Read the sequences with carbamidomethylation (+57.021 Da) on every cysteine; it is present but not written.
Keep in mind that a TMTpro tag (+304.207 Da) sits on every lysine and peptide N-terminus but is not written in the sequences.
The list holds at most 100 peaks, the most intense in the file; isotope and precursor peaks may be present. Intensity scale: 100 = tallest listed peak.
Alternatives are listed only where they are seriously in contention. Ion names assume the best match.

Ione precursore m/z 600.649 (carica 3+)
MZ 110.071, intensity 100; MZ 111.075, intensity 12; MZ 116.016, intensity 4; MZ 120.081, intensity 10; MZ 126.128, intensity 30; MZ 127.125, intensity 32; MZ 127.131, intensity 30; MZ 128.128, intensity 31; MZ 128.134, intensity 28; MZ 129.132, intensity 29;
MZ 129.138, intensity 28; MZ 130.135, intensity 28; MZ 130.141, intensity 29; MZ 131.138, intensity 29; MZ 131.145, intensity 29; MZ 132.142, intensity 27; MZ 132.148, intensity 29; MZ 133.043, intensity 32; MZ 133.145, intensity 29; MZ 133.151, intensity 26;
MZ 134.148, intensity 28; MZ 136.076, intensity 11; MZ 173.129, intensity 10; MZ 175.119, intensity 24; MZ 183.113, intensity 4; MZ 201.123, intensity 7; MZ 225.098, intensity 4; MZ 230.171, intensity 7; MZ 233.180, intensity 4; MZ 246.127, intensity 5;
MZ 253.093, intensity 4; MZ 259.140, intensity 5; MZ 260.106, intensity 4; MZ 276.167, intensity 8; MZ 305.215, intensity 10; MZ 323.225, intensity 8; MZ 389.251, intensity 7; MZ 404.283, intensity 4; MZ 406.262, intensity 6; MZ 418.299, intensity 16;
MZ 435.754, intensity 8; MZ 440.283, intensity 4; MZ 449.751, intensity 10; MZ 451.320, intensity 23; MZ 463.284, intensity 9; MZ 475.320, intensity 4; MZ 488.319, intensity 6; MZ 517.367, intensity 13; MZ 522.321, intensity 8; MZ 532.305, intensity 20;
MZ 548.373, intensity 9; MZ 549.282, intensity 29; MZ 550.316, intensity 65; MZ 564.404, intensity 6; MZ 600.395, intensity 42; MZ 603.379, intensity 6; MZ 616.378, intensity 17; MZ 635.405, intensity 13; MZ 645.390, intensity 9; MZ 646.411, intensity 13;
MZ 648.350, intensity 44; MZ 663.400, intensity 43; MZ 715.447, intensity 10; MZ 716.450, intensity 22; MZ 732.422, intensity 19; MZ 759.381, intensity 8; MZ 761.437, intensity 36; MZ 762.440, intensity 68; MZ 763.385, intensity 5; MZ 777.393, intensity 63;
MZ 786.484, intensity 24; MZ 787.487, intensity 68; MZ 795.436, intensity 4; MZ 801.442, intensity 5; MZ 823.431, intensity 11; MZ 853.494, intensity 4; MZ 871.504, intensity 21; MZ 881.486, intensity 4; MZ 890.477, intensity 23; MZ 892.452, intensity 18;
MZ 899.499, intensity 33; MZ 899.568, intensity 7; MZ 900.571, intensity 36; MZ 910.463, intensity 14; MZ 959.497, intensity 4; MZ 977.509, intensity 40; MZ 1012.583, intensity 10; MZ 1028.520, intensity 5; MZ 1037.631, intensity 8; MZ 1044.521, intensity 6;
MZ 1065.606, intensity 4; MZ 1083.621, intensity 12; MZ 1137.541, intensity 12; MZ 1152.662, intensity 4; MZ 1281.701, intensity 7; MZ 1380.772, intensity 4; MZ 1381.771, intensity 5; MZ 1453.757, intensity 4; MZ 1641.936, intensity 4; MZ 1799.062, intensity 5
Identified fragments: [(126.128, "reporter"), (127.125, "reporter"), (127.131, "reporter"), (128.128, "reporter"), (128.134, "reporter"), (129.132, "reporter"), (129.138, "reporter"), (130.135, "reporter"), (130.141, "reporter"), (131.138, "reporter"), (131.145, "reporter"), (132.142, "reporter"), (132.148, "reporter"), (133.043, "imm(C(cam))"), (133.145, "reporter"), (133.151, "reporter"), (134.148, "reporter"), (175.119, "y1"), (259.140, "y2-NH3"), (276.167, "y2"), (305.215, "intact tag"), (389.251, "y3"), (406.262, "b1"), (463.284, "b2"), (522.321, "a3"), (532.305, "b3-H2O"), (549.282, "y4"), (550.316, "b3"), (635.405, "a4"), (645.390, "b4-H2O"), (648.350, "y5"), (663.400, "b4"), (759.381, "y6-H2O"), (777.393, "y6"), (795.436, "a5"), (823.431, "b5"), (890.477, "y7"), (892.452, "b6-H2O"), (910.463, "b6"), (959.497, "y8-H2O"), (977.509, "y8"), (1137.541, "y9")]
Candidates, best first:
1. TGSLCSLEVCITR, 0.99
Modifications: only the fixed ones | Theoretical neutral mass: 1798.9242 Da | Explained intensity: 55% | Cleavages seen: 12 of 12 | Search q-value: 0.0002 | Protein: Trafficking protein particle complex subunit 10 (Trappc10, F1MAQ4) | Protein positions: 1076-1088 | Protein's organism: Rattus norvegicus | Measured neutral mass: 1798.925 Da | Order not shown by the fragments: none

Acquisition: In terms of species, the sample is from Rattus norvegicus. Conditions of this sample: material: hippocampus; time: young adult (8 weeks old at start); tmt mix: ethanol gavage and water gavage rats; fraction: 3. Protein digestion was performed with trypsin. These spectra were measured on Q Exactive HF.